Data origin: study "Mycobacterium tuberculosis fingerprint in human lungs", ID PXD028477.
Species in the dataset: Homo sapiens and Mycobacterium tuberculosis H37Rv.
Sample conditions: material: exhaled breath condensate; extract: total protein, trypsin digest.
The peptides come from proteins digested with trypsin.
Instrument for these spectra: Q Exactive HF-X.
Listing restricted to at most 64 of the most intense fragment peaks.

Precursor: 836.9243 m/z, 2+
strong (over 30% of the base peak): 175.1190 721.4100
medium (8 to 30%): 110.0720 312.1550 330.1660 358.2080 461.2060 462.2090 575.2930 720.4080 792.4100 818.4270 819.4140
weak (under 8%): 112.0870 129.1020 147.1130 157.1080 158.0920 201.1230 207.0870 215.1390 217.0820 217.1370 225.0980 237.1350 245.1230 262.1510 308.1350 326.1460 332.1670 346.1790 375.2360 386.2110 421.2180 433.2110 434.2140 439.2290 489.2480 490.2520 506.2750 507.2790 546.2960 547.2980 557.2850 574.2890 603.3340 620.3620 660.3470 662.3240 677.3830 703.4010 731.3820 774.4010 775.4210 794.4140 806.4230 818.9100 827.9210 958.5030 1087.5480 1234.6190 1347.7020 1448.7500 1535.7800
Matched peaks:
175.12	y1
546.30	y4
660.35	y5
731.38	y6
958.50	y8
1087.55	y9
1234.62	y10
1347.70	y11
1448.75	y12
1535.78	y13
225.10	b2
326.15	b3
439.23	b4
157.11	y1-H2O
158.09	y1-NH3
207.09	b2-H2O
308.14	b3-H2O
421.22	b4-H2O
827.92	p-H2O^2
110.07	immonium H
112.09	immonium R-NH3
Interpretation: HSTIFENLANK[+57.0215]ADR, probability 0.70